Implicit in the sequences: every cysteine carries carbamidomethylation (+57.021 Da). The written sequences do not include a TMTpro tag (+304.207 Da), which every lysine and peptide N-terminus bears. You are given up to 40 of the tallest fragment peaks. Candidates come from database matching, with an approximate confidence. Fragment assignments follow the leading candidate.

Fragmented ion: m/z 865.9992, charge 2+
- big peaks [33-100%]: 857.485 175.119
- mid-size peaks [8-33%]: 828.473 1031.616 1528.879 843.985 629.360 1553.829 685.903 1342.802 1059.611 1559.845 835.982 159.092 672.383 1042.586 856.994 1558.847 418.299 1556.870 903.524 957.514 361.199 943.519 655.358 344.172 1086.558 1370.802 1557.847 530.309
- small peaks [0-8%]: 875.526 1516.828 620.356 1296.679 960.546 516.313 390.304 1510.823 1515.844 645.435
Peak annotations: 175.12 -> y(1) | 361.20 -> y(2) | 672.38 -> y(5) | 828.47 -> y(7) | 957.51 -> y(8) | 1086.56 -> y(9) | 418.30 -> b(1) | 645.44 -> b(3) | 903.52 -> b(5) | 960.55 -> b(6) | 1059.61 -> b(7) | 530.31 -> b(7)++ | 629.36 -> b(9)++ | 1370.80 -> b(10) | 685.90 -> b(10)++ | 1556.87 -> b(11) | 344.17 -> y(2)-NH3 | 655.36 -> y(5)-NH3 | 1296.68 -> y(11)-NH3 | 943.52 -> b(6)-NH3 | 1042.59 -> b(7)-NH3 | 620.36 -> b(9)-H2O++ | 390.30 -> a(1) | 875.53 -> a(5) | 1031.62 -> a(7) | 1342.80 -> a(10) | 1528.88 -> a(11) | 856.99 -> precursor-H2O++ | 857.49 -> precursor-NH3++ | 159.09 -> Imm-W
Match: IAREEGVPTLWR
Est. probability: 0.99
Not ruled out: none close
Modified residues: only the fixed ones | Precursor mass error: +2.2 ppm | Organism: Mus musculus | Stretches of unproven order: A2-R3, P8-T9

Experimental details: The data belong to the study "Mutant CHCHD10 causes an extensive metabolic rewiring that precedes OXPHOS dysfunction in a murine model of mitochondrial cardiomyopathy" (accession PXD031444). Species sampled: Mus musculus. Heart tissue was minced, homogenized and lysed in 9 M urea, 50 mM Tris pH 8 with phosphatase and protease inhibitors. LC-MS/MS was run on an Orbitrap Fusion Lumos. Recorded for this sample: material: heart. Peptides were produced with trypsin as the protease. The mass spectrometer used was Orbitrap Fusion Lumos, with HCD as the fragmentation method.